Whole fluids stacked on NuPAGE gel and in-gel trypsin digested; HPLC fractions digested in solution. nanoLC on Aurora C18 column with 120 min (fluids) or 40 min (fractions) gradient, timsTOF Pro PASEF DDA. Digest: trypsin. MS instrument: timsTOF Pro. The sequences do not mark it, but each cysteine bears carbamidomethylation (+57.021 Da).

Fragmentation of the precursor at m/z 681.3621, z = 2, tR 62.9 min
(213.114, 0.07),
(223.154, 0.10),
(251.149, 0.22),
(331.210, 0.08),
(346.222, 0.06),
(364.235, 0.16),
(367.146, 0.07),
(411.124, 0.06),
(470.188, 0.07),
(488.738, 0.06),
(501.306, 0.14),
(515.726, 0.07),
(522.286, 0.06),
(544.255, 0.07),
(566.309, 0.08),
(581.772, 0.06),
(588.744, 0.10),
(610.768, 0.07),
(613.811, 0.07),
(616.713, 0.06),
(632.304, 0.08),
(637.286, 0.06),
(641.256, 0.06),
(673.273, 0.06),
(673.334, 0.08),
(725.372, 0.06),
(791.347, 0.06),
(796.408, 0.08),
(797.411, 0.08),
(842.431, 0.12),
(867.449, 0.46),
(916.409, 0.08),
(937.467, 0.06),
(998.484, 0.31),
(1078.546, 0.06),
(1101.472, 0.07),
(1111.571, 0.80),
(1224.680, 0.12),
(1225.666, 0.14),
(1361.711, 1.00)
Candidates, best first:
  HILMAAFQAGFR [secure]
Elemental formula: C63H96N18O14S; Theoretical neutral mass: 1360.7074 Da; Mass error: +1.6 ppm; Explained intensity: 61%; Cleavages seen: 5 of 11; Measured neutral mass: 1360.710 Da; Order not shown by the fragments: H1-I2, F7-R12
Fragment matches:
y_6: 725.37
y_7: 796.41
y_8: 867.45
y_9: 998.48
y_10: 1111.57
b_2: 251.15
b_3: 364.24
b_5: 566.31
b_3-H2O: 346.22
a_2: 223.15
p: 1361.71
y_7 isotope: 797.41